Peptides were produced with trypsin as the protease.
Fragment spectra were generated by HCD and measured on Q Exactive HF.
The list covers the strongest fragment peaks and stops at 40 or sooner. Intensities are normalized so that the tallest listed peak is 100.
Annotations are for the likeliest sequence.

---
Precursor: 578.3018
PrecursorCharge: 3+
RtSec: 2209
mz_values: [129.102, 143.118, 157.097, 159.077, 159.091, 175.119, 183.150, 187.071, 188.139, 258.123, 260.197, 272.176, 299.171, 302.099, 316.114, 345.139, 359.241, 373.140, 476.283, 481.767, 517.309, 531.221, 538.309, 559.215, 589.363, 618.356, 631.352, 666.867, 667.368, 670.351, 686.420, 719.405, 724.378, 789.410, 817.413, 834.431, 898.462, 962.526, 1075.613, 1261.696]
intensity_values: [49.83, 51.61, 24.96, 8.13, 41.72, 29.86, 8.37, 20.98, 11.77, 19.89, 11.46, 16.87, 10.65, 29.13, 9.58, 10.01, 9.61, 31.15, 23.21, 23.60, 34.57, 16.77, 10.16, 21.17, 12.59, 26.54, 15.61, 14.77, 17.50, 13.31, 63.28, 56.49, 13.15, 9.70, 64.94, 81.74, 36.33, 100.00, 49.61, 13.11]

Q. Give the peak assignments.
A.
962.526: y9
834.431: y8
817.413: y15++
719.405: y7
129.102: a2
1075.613: y10
159.091: immonium W
517.309: y5
175.119: y1
302.099: internal-GED
618.356: y6
157.097: b2
481.767: y9++
187.071: internal-GE
258.123: internal-AW
667.368: y12++ 13C
631.352: y11++
666.867: y12++
724.378: y13++
1261.696: y11
538.309: y10++
359.241: y3
316.114: internal-EDA
159.077: internal-TG

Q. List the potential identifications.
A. VGEDAWIKDTTGTALR (99%)

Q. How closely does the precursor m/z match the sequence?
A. Theory gives m/z 578.3003; the error is then +2.5 ppm.